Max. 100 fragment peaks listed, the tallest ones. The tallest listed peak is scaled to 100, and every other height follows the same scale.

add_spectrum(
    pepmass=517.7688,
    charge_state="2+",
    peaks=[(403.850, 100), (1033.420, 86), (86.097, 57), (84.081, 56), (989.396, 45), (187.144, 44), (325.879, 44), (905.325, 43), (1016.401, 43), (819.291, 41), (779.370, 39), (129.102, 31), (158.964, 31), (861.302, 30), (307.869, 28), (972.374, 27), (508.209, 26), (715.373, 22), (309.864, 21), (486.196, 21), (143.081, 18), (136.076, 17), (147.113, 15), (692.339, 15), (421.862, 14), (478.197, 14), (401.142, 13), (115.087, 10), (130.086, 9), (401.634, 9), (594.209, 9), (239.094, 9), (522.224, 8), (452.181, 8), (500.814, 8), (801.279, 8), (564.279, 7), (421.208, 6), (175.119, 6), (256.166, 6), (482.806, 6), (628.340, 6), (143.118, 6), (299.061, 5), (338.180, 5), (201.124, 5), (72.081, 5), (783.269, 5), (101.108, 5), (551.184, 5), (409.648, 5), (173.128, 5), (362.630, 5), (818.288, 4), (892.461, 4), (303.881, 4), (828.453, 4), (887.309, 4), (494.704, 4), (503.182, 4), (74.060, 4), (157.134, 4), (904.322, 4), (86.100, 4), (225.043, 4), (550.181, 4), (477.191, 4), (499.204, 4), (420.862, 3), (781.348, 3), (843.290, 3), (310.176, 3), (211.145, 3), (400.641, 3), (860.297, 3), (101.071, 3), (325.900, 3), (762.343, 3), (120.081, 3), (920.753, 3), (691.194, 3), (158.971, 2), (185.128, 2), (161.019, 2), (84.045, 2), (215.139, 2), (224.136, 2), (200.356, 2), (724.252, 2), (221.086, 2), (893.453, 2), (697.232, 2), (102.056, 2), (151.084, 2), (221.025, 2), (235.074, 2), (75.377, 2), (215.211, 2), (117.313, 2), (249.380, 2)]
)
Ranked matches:
1. AALSQEM(ox)IR - 0.90
PTMs: oxidation on M7; Molecular formula: C42H75N13O15S; Monoisotopic mass: 1033.5226 Da; Error: +0.4 ppm; Bond coverage: 5 of 8; Species: Nitrososphaera viennensis; Order not shown by the fragments: E6-I8
Labelled peaks: 86.097 -> L/I immonium, 779.370 -> y6+, 715.373 -> y6-CH4SO+, 143.081 -> b2+, 692.339 -> y5+, 115.087 -> a2+, 564.279 -> y4+, 175.119 -> y1+, 256.166 -> b3+, 628.340 -> y5-CH4SO+, 892.461 -> y7+, 828.453 -> y7-CH4SO+, 101.071 -> Q immonium, 762.343 -> y6-NH3+, 84.045 -> E-H2O immonium, 102.056 -> E immonium

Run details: Species: Nitrososphaera viennensis EN76. Sample conditions: strain: EN76; material: membrane fraction; medium: freshwater medium with ammonium chloride and pyruvate; setting: continuous bioreactor culture; extract: n-dodecyl-beta-D-maltoside solubilised membrane proteins, gel bands. Digestion of the proteins employed trypsin. Acquired on Q Exactive HF. Note that fragments of known charge are reported as if singly charged.